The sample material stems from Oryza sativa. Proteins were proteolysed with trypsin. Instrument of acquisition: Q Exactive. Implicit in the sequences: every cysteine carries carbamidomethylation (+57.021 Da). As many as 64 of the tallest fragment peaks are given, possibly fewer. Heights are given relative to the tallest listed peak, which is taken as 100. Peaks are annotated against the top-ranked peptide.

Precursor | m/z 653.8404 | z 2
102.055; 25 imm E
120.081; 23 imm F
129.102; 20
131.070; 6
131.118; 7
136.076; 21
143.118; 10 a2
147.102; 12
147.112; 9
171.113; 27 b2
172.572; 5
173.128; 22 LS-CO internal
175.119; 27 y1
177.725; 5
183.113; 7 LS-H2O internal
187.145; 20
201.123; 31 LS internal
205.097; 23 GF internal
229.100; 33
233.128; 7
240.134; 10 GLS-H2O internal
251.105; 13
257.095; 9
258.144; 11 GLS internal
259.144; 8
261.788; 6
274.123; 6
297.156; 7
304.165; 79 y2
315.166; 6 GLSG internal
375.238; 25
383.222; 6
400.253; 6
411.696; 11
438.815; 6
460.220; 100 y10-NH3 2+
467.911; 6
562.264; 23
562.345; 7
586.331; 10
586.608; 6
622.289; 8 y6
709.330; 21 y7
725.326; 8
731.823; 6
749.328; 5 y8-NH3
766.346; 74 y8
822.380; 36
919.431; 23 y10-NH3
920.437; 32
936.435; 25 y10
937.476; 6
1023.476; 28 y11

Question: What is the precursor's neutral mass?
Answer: Neutral mass: 1305.666 Da; formula: (m/z − 1.00728) × 2.

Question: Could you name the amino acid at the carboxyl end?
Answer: Arginine (R).

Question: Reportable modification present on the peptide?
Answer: None to report.

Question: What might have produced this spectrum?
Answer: {"LGLSGLGSGGGFER": "99%"}

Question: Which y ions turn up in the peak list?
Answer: y1, y2, y6, y7, y8, y10 and y11.

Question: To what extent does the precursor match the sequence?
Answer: Theoretical m/z = 653.8411, thus error = -1.1 ppm.